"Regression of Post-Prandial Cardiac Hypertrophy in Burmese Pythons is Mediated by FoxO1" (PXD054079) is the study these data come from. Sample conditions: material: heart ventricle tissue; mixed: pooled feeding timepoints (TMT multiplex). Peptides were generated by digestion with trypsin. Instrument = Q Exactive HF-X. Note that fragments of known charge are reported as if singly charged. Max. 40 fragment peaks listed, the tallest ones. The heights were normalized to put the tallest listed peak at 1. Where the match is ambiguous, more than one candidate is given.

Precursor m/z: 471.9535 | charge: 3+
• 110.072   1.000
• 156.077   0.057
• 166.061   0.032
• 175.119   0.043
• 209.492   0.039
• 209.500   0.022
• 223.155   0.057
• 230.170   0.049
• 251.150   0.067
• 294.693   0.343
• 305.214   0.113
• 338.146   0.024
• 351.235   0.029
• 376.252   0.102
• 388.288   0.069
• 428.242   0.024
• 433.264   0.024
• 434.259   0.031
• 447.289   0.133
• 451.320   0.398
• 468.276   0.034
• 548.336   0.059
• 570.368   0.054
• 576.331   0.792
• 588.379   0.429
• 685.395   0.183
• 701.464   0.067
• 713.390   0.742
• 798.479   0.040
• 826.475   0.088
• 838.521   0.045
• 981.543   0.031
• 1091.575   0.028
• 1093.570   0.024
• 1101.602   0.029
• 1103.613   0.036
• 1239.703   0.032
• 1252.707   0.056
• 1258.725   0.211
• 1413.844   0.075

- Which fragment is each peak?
  451.320 → y1
588.379 → y2
294.693 → y2++
701.464 → y3
351.235 → y3++
838.521 → y4
376.252 → b1
447.289 → b2
576.331 → b3
713.390 → b4
826.475 → b5
570.368 → y2-H2O
548.336 → a3
685.395 → a4
798.479 → a5
1413.844 → prec
223.155 → int. HI-CO
251.150 → int. HI
338.146 → int. AEH
110.072 → imm H
305.214 → cleaved tag

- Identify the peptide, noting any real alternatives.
  #1 [TMTpro]-AAEHIHK[TMTpro]	confident

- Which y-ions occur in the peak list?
  y1, y2, y3 and y4.

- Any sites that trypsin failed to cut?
  Missed sites: 0.

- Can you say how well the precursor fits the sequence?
  Theory gives m/z 471.9535; the error is then +0.1 ppm.

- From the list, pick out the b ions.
  b1, b2, b3, b4 and b5.